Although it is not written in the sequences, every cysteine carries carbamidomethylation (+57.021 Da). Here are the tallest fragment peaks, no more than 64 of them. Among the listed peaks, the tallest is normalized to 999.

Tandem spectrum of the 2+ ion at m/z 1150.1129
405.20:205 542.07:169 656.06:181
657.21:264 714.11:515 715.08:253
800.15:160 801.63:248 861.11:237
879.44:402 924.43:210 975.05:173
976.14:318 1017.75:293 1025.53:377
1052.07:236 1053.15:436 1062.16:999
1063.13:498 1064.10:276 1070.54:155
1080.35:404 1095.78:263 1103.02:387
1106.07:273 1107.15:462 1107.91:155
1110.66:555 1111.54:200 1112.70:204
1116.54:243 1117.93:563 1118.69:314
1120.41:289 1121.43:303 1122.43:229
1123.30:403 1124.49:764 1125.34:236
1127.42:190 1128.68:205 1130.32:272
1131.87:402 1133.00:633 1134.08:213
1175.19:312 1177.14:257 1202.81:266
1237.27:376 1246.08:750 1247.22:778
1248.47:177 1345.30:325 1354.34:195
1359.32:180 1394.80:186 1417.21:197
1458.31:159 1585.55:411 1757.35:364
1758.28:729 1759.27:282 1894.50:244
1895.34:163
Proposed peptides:
1. ITLDVPSDLVALSNM[+15.9949]PVIEEK (prob. 99%)
Modified residues: oxidation on M15
Chemical formula: C101H171N23O35S
Mass error: +3.6 ppm
Cleavages seen: 9 of 20
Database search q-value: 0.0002
Order not shown by the fragments: I1-V5, P6-D8, P16-K21
Fragment matches: y6 714.11, y7 861.11, y8 975.05, y9 1062.16, y10 1175.19, y12 1345.30, y13 1458.31, y16^2+ 879.44, b5 542.07, b10 1053.15, b11 1124.49, b12 1237.27, b15 1585.55, y6 M+1 715.08, y9 M+1 1063.13, b11 M+1 1125.34

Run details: Protein cleavage by trypsin. Which fragmentation method? CID. Low-resolution MS/MS; allow 0.5 m/z on fragment masses.